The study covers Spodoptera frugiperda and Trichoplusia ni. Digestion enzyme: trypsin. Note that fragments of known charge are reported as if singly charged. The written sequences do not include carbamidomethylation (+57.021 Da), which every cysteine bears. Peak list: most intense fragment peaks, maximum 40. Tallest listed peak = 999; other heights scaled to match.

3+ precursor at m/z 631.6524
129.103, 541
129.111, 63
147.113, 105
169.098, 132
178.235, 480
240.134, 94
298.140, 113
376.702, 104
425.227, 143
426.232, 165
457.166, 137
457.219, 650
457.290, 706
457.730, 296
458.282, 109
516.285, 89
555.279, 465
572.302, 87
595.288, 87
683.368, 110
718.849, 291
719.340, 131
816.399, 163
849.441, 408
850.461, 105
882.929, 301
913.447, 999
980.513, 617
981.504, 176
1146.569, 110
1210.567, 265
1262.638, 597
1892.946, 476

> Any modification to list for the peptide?
Yes, oxidation on M12.

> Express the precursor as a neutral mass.
1891.935 Da [(m/z − 1.00728) × 3].

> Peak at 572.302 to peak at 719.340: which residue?
Gap of 147.038 observed, consistent with residue mass 147.035 for methionine (M) with oxidation.

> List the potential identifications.
KPAEEKPAEPPM[Oxidation]DPNVK (0.99)

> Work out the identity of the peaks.
* 913.447 = y8
* 457.219 = y8^2
* 980.513 = b9
* 129.103 = y1-H2O
* 1892.946 = precursor
* 555.279 = b5
* 882.929 = y16^2
* 718.849 = b13^2
* 1210.567 = y11
* 426.232 = b4
* 816.399 = y7
* 425.227 = y8-CH4SO^2
* 169.098 = int. PA
* 719.340 = y6
* 298.140 = int. PAE
* 683.368 = b6
* 147.113 = y1
* 572.302 = y5

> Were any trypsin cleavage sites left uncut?
Zero missed sites.

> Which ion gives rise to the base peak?
Peak at m/z 913.447, assigned y8: the last 8 residues (PPMDPNVK), charge 1+.

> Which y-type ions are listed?
y1, y5, y6, y7, y8, y11 and y16.